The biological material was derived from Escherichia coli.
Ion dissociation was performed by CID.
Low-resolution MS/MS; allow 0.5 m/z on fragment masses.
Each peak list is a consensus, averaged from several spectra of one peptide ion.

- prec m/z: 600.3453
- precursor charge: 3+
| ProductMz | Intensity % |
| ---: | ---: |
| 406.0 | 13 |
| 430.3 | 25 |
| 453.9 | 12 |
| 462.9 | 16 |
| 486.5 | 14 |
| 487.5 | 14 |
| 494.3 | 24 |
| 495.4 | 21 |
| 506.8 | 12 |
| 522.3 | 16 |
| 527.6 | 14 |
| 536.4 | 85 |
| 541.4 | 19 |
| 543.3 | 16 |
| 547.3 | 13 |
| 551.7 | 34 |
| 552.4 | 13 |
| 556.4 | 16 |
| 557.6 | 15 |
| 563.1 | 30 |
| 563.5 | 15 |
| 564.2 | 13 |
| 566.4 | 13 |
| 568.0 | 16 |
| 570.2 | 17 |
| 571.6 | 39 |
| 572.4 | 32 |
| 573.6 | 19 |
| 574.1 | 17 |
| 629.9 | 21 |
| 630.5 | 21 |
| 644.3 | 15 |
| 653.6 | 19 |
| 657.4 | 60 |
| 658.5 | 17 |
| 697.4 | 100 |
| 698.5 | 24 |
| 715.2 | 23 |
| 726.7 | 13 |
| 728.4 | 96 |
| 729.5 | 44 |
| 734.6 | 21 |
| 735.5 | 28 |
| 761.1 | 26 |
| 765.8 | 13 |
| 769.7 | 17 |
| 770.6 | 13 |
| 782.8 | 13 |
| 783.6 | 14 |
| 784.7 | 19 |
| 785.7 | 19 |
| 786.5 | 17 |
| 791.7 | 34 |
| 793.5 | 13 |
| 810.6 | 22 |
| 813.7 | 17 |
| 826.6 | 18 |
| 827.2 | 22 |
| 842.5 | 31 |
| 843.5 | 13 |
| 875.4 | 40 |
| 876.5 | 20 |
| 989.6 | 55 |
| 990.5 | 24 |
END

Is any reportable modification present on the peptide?
No, none.

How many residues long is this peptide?
Peptide length = 16 residues.

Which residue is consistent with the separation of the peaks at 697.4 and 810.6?
Observed 113.2, residue mass 113.1, matched to leucine or isoleucine (L/I).

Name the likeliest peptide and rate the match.
- RTLGIGVINFAYYLAK	99%

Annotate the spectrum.
b8^2 = 406.0, b9^2 = 462.9, y4 = 494.3, b10^2 = 536.4, b5 = 541.4, y9^2 = 551.7, b11^2 = 571.6, y11^2 = 629.9, b12^2 = 653.6, y5 = 657.4, y5 iso1 = 658.5, b7 = 697.4, b7 iso1 = 698.5, y13^2 = 715.2, y6 = 728.4, y6 iso1 = 729.5, b14^2 = 791.7, b8 = 810.6, b15^2 = 827.2, y7 = 875.4, y7 iso1 = 876.5, y8 = 989.6, y8 iso1 = 990.5

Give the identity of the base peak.
The identity of the m/z 697.4 peak is b7: the first 7 residues (RTLGIGV), charge 1+.

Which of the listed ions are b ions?
b5, b7, b8, b9, b10, b11, b12, b14 and b15.

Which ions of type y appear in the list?
y4, y5, y6, y7, y8, y9, y11 and y13.

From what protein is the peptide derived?
Ribonucleoside-diphosphate reductase 1 subunit alpha (nrdA, P00452), residues 511 to 526.